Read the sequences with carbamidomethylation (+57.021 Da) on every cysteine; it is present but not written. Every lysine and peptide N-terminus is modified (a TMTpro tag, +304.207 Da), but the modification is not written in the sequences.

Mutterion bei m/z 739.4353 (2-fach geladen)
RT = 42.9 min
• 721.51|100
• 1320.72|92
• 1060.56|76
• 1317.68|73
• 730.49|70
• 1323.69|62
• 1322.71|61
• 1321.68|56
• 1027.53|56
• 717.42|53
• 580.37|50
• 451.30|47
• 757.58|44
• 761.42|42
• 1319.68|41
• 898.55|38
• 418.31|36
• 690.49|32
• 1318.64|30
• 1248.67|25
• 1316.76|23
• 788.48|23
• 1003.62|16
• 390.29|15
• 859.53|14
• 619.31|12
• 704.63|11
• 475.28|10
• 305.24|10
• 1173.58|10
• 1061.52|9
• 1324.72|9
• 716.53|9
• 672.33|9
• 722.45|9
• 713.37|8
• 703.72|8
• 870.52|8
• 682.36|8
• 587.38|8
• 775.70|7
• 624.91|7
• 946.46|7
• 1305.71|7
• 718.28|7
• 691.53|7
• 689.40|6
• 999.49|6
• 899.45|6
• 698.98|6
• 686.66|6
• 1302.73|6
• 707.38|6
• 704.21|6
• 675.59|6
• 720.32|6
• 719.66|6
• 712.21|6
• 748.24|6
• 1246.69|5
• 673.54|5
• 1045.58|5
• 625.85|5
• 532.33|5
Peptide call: LGGSAAHEK
Estimated confidence: 99%
PTMs: only the fixed ones
Theoretical neutral mass: 1476.8546 Da
Protein: Large ribosomal subunit protein bL17 (rplQ, A0A291QDQ5)
Residues: 10-18
Species: Streptomyces formicae
Fragment matches: 1060.56 -> y8 | 730.49 -> precursor-18^2+ | 1027.53 -> b8 | 717.42 -> y3 | 580.37 -> y2 | 451.30 -> y1 | 761.42 -> b6 | 898.55 -> b7 | 418.31 -> b1 | 690.49 -> b5 | 788.48 -> y4 | 1003.62 -> y7 | 390.29 -> a1 | 859.53 -> y5 | 619.31 -> b4 | 475.28 -> b2 | 1061.52 -> y8 isotope | 672.33 -> b5-18 | 870.52 -> a7 | 946.46 -> y6 | 718.28 -> y3 isotope | 691.53 -> b5 isotope | 999.49 -> a8 | 899.45 -> b7 isotope | 532.33 -> b3

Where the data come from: The sample under study is from Streptomyces formicae. Sample conditions: material: whole-cell biomass; medium: SFM agar; time: 5 days growth. Digestion: trypsin. Instrument and fragmentation method: Orbitrap Eclipse, CID. MS2 resolution: low (0.5 m/z tolerance).